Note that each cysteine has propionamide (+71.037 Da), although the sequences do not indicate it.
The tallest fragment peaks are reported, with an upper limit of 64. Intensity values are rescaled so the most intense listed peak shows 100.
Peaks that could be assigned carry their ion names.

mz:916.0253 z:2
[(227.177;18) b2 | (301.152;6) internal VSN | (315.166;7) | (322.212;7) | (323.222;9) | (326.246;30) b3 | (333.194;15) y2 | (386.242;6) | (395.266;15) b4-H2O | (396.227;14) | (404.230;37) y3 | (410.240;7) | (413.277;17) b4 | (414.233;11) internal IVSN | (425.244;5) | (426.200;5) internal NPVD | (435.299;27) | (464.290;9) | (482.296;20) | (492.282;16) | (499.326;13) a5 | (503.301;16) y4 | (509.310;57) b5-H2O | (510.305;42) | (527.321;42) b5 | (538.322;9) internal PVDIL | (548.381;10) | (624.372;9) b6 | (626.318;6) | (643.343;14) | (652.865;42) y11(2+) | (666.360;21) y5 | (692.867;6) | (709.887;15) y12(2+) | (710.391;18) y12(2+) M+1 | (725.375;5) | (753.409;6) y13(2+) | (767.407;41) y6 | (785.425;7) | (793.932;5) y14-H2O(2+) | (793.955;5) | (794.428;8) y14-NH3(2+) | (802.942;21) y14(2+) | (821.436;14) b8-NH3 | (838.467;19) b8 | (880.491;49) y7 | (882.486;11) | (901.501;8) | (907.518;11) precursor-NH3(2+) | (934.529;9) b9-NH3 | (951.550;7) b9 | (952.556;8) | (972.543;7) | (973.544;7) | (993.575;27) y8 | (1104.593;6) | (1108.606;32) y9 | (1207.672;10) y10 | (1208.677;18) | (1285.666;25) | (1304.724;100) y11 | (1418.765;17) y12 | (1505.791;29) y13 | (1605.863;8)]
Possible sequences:
* LIVSNPVDILTYVAWK | fair
* IIVSNPVDILTYVAWK | speculative
These differ only by I and L, which have the same mass.

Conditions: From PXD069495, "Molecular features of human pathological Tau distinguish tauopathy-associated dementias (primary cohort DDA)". Source organism: Homo sapiens. Experimental condition: material: cerebral cortex; clinical group: chronic traumatic encephalopathy; extract: sarkosyl-insoluble fraction. Proteins were digested with trypsin. The data come from timsTOF Pro.